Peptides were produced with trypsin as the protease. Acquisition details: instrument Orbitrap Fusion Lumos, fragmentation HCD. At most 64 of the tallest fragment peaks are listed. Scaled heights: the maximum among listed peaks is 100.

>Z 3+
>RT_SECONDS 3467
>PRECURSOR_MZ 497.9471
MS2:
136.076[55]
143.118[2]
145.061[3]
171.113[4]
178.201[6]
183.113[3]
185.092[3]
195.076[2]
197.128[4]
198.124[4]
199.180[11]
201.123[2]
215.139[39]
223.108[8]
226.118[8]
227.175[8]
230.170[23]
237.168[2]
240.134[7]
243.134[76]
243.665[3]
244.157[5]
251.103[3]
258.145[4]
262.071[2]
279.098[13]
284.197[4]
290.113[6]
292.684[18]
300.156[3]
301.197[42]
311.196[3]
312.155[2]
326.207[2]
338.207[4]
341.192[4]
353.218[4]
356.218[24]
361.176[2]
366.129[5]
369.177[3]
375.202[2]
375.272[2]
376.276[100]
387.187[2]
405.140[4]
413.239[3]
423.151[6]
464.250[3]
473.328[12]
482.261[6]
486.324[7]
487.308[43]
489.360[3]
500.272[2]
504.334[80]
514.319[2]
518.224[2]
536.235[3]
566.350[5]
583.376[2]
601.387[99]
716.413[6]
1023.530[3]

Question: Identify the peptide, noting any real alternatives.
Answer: IELLGSYDPQK[+229.1629]
Assignment confidence: confident, 99%
Competing matches: none

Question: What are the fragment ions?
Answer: 136.076: Y immonium; 143.118: int(LG-CO); 145.061: int(GS); 171.113: int(LG); 198.124: int(PQ-CO); 199.180: int(LL-CO); 215.139: a2; 223.108: int(SY-CO); 226.118: int(PQ); 227.175: int(LL); 230.170: whole tag; 240.134: int(LGS-H2O); 243.134: b2; 244.157: y2-NH3++; 251.103: int(SY); 258.145: int(LGS); 279.098: int(YD); 284.197: int(LLG); 292.684: y3-NH3++; 301.197: y3++; 338.207: b3-H2O; 356.218: b3; 366.129: int(SYD); 376.276: y1; 413.239: int(ELLG); 423.151: int(GSYD); 486.324: y2-H2O; 487.308: y2-NH3; 504.334: y2; 583.376: y3-H2O; 601.387: y3; 716.413: y4; 1023.530: y7

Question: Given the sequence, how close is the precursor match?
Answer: With a calculated m/z of 497.9467, the error comes to +0.8 ppm.

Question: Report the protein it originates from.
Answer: Low molecular weight phosphotyrosine protein phosphatase (Acp1, Q9D358), residues 114 to 124.